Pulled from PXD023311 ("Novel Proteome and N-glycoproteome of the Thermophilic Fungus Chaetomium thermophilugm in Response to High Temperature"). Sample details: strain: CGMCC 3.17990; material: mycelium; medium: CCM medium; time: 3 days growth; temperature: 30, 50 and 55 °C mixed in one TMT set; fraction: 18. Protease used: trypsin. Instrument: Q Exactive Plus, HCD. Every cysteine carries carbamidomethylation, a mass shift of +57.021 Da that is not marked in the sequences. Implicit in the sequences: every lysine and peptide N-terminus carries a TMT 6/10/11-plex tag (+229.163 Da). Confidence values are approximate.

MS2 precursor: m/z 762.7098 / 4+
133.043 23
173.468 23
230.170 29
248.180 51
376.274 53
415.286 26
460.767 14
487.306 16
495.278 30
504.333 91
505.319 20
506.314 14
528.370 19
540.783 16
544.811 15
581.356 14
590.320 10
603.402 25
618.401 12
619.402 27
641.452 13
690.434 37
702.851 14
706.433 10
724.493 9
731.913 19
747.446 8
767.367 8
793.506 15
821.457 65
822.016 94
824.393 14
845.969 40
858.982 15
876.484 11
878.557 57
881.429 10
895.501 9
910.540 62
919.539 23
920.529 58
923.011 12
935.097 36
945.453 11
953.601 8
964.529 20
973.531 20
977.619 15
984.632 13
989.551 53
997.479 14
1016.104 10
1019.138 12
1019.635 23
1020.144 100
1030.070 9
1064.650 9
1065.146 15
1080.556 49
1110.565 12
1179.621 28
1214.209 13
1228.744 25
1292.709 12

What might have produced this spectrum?
YLISDVCVLLGKPLVSAASVQK
Match probability: 0.99

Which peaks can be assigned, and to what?
133.043 (immonium C(cam)), 230.170 (cleaved tag), 376.274 (y1), 415.286 (int GK), 487.306 (y2-NH3), 504.333 (y2), 506.314 (b2), 528.370 (int LGK), 603.402 (y3), 619.402 (b3), 641.452 (int LLGK), 690.434 (y4), 706.433 (b4), 793.506 (y11++), 821.457 (b5), 822.016 (y12++), 878.557 (y13++), 910.540 (b12++), 919.539 (y7), 920.529 (b6), 935.097 (y14++), 984.632 (y15++), 1064.650 (y16++), 1065.146 (b15++), 1080.556 (b7), 1179.621 (b8), 1214.209 (b19-H2O++), 1228.744 (y10), 1292.709 (b9)